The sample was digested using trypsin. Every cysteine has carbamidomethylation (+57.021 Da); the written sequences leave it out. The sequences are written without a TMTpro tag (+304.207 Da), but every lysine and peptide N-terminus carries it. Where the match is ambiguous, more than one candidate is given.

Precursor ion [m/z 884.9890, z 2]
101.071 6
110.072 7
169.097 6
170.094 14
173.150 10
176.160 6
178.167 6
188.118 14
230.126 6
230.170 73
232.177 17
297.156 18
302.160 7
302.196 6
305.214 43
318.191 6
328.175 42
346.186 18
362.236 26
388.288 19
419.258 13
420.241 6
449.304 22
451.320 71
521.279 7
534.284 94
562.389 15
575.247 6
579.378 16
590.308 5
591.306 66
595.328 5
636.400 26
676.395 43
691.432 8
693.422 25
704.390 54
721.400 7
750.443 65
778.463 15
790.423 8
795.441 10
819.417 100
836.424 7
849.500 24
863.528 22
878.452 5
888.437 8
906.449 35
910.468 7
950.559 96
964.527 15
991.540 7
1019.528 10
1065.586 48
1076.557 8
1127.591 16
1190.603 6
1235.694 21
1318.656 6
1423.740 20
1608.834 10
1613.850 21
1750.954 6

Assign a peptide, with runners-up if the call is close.
GGDGIN[Deamidated]SIGGGQK
Match confidence: almost certain

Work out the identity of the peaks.
451.32 = y1+, 579.38 = y2+, 636.40 = y3+, 693.42 = y4+, 750.44 = y5+, 863.53 = y6+, 950.56 = y7+, 1065.59 = y8+, 1235.69 = y10+, 362.24 = b1+, 419.26 = b2+, 534.28 = b3+, 591.31 = b4+, 704.39 = b5+, 819.42 = b6+, 906.45 = b7+, 1019.53 = b8+, 1076.56 = b9+, 1190.60 = b11+, 1318.66 = b12+, 676.40 = y4-NH3+, 888.44 = b7-H2O+, 878.45 = a7+, 991.54 = a8+, 101.07 = imm(Q), 305.21 = intact tag

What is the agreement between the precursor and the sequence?
The mass error is +1.3 ppm, as the calculated m/z is 884.9879.

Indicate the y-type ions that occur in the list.
y1, y2, y3, y4, y5, y6, y7, y8 and y10.